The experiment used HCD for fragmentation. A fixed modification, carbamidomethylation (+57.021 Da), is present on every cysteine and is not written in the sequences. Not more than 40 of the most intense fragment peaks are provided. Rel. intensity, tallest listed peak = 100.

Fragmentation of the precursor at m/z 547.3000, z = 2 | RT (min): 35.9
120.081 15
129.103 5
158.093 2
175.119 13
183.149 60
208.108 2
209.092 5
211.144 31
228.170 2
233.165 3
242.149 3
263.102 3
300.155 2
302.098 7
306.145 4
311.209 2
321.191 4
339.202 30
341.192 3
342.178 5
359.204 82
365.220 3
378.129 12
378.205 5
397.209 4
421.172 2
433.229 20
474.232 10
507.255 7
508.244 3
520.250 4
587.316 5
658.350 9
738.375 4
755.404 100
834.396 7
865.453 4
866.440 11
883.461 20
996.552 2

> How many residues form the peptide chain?
The peptide has 10 residues.

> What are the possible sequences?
{"PIQPALDPSR": 0.90}

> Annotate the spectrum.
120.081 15 n/a
129.103 5 n/a
158.093 2 y1-NH3
175.119 13 y1
183.149 60 a2
208.108 2 n/a
209.092 5 n/a
211.144 31 b2
228.170 2 n/a
233.165 3 n/a
242.149 3 internal IQ
263.102 3 n/a
300.155 2 internal ALD
302.098 7 n/a
306.145 4 n/a
311.209 2 a3
321.191 4 b3-H2O
339.202 30 b3
341.192 3 y3-H2O
342.178 5 y3-NH3
359.204 82 y3
365.220 3 n/a
378.129 12 n/a
378.205 5 y7++
397.209 4 internal PALD
421.172 2 n/a
433.229 20 y8-H2O++
474.232 10 y4
507.255 7 n/a
508.244 3 n/a
520.250 4 n/a
587.316 5 y5
658.350 9 y6
738.375 4 y7-NH3
755.404 100 y7
834.396 7 n/a
865.453 4 y8-H2O
866.440 11 y8-NH3
883.461 20 y8
996.552 2 y9

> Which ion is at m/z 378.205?
The peak at m/z 378.205 comes from y7++, that is, the last 7 residues (PALDPSR), charge 2+.

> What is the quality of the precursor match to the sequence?
Calc. m/z 547.3037, error -6.7 ppm.

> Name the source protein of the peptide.
Sphingosine 1-phosphate receptor 3 (S1PR3, Q99500), residues 327 to 336.